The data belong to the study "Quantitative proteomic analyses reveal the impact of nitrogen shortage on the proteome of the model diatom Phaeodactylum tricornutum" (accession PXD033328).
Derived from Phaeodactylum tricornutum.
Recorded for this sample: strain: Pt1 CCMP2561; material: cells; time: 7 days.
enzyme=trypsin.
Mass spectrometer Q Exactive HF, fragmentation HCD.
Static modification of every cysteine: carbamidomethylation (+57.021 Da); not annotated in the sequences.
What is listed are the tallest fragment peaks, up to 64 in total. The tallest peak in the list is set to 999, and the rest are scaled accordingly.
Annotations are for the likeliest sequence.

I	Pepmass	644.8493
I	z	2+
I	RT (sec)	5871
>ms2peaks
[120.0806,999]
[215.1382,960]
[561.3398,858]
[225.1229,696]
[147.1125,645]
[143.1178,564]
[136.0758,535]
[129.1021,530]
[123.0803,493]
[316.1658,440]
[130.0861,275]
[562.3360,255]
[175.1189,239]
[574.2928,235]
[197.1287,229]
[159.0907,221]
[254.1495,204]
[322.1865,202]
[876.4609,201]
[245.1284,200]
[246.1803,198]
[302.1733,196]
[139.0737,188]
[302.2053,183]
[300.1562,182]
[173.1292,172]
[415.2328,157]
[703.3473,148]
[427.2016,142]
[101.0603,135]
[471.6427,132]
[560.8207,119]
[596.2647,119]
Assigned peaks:
y1 147.1125
y2 246.1803
y5 561.3398
y7 876.4609
b3 300.1562
y1-H2O 129.1021
y1-NH3 130.0861
b2-H2O 225.1229
a2 215.1382
internal-PF 245.1284
internal-PFA 316.1658
internal-PFAV 415.2328
imm F 120.0806
imm W 159.0907
Best hit: ELGIWEPFAVK (prob. 99%)
Elemental formula: C63H93N13O16
Calculated mass: 1287.6863 Da
Error: -1.8 ppm
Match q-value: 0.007
Species: Phaeodactylum tricornutum